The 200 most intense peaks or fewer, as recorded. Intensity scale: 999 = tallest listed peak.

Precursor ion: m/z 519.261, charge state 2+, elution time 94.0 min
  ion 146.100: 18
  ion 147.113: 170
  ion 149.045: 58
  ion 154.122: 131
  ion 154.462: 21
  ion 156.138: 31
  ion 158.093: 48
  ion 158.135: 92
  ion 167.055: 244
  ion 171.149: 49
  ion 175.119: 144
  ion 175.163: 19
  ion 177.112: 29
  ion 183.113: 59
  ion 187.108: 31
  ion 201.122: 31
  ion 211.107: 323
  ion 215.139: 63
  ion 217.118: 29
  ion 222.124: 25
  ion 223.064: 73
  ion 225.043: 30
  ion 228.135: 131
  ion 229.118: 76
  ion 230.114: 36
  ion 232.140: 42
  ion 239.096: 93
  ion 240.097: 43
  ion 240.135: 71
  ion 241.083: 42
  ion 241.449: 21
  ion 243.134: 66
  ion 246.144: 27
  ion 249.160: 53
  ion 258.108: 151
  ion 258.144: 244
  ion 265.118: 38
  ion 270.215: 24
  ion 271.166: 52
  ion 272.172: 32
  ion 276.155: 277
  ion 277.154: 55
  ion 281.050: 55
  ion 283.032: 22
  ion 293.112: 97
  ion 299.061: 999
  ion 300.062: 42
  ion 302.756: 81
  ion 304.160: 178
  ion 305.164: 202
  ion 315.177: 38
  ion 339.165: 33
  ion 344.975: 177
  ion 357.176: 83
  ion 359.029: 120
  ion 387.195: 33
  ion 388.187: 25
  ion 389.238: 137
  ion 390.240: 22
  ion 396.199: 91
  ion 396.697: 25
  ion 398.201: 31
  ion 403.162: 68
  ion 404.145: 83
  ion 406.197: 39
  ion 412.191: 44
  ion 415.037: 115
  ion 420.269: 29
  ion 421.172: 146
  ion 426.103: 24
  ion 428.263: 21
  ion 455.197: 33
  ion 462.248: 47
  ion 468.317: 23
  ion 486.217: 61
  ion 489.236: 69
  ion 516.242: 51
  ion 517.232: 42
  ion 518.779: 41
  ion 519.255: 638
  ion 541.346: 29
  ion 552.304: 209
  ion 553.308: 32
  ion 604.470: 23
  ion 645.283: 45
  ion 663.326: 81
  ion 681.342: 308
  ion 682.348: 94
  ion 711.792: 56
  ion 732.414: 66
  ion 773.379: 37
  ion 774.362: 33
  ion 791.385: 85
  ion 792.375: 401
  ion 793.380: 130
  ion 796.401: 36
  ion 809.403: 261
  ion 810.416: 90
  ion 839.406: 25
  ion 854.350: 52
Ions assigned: 147.113 is y1 +K, 276.155 is y2 +E, 389.238 is y3 +I, 552.304 is y4 +Y, 681.342 is y5 +E, 809.403 is y6 +Q, 229.118 is b2 +[Acetyl]-SV, 357.176 is b3 +Q, 486.217 is b4 +E, 258.144 is y2-H2O, 663.326 is y5-H2O, 791.385 is y6-H2O, 792.375 is y6-NH3, 396.199 is y6-H2O(2+), 211.107 is b2-H2O, 339.165 is b3-H2O, 201.122 is a2, 388.187 is int(EYI-H2O), 403.162 is int(QEY-H2O), 406.197 is int(EYI), 421.172 is int(QEY), 390.240 is y3 iso1, 396.697 is y6-H2O(2+) iso1, 553.308 is y4 iso1, 682.348 is y5 iso1, 793.380 is y6-NH3 iso1
What it could be:
1. [Acetyl]-SVQEYIEK - 99%
Modifications: acetylation on the N-terminus
Explained intensity: 37%
Cleavages seen: 6 of 7
Species: Chlamydomonas reinhardtii
Neutral mass: 1036.507 Da
Order not fixed by the main ion series: S1-V2

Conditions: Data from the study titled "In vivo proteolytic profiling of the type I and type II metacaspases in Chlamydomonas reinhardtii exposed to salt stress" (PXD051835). Organism of origin: Chlamydomonas reinhardtii. The peptides result from digestion with trypsin. Acquired on Q Exactive HF with HCD.